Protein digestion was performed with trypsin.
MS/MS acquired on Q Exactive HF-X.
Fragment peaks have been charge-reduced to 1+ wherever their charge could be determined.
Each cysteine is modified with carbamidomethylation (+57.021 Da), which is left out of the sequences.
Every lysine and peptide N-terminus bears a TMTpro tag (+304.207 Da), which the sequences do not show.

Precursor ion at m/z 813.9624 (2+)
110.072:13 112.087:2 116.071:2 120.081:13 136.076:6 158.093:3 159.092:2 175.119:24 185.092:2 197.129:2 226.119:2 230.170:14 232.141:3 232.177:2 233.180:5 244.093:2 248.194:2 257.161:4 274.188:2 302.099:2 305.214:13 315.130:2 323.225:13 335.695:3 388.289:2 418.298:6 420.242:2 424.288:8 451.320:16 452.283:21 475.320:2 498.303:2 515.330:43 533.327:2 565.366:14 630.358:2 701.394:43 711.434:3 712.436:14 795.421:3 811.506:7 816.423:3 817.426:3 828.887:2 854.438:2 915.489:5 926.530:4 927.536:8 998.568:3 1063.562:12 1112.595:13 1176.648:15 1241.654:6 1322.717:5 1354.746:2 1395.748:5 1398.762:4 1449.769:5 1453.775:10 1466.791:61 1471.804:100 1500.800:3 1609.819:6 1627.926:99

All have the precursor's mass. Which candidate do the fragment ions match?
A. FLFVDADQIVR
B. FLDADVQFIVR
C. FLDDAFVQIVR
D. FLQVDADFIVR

FLFVDADQIVR, candidate A. For the b and y ions, the match counts are 13 for A, 4 for B, 7 for C and 4 for D.

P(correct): 0.99
Annotated peaks:
  112.087 R-NH3 immonium
  120.081 F immonium
  158.093 y1-NH3
  175.119 y1
  257.161 y2-NH3
  274.188 y2
  302.099 DAD internal
  305.214 cleaved tag
  315.130 ADQ internal
  424.288 a1
  452.283 b1
  498.303 y4-NH3
  515.330 y4
  565.366 b2
  630.358 y5
  701.394 y6
  712.436 b3
  811.506 b4
  816.423 y7
  817.426 y7 M+1
  915.489 y8
  926.530 b5
  1112.595 b7